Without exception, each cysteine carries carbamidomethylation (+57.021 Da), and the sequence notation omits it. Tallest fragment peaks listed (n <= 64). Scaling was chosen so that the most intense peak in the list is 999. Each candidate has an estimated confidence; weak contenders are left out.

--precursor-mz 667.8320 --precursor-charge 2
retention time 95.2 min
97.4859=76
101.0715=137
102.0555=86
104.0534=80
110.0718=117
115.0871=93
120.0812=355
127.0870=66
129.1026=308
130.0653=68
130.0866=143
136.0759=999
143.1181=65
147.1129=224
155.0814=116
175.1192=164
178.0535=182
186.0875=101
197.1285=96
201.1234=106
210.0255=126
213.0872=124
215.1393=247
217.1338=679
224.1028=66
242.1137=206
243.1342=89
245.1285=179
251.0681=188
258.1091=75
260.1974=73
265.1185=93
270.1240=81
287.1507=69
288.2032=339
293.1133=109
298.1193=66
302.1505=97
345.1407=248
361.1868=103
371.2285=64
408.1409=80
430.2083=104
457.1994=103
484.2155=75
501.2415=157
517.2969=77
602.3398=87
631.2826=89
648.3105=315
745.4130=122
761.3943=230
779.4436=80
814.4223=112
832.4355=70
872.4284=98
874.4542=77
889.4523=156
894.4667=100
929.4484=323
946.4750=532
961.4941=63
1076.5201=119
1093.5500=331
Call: SGPFGQLFRPDN
Confidence: low
Other possibilities: SGPFGQIFRPDN (low)
Mass alone cannot separate the I and L versions.
Precursor neutral mass: 1333.649 Da
Marked peaks for the first candidate:
101.0715: immonium Q
120.0812: immonium F
224.1028: b3-H2O
242.1137: b3
302.1505: internal GPF
345.1407: y3
430.2083: internal PFGQ
484.2155: y4-NH3
501.2415: y4
631.2826: y5-NH3
648.3105: y5
761.3943: y6
872.4284: y7-NH3
889.4523: y7
929.4484: y8-NH3
946.4750: y8
1076.5201: y9-NH3
1093.5500: y9

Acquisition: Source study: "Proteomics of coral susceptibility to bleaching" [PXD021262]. Experimental condition: organism: Montipora capitata; material: coral tissue and skeletal matrix. Digestion protease: trypsin. Mass spectrometer Q Exactive, fragmentation HCD.